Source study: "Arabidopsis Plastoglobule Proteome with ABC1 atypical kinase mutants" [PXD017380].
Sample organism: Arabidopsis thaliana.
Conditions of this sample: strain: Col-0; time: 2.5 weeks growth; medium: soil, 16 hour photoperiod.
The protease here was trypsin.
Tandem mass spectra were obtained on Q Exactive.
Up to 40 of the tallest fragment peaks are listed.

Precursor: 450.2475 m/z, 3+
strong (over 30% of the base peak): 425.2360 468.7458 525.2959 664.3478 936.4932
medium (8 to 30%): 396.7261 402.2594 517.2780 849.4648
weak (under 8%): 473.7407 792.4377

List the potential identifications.
DAILSGKFDQVR
ID confidence: 99%

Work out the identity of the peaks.
396.7261 = y6^2, 425.2360 = y7^2, 517.2780 = y4, 525.2959 = y9^2, 664.3478 = y5, 792.4377 = y6, 849.4648 = y7, 936.4932 = y8

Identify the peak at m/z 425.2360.
The peak at m/z 425.2360 is assigned to y7^2, which represents the last 7 residues (GKFDQVR), charge 2+.

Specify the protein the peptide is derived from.
2,3-bisphosphoglycerate-independent phosphoglycerate mutase 1 (PGM1, O04499), residues 411 to 422; it is shared, with other genes numbering 2.

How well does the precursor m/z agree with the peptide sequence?
Since the calculated m/z is 450.2455, the error works out to +4.4 ppm.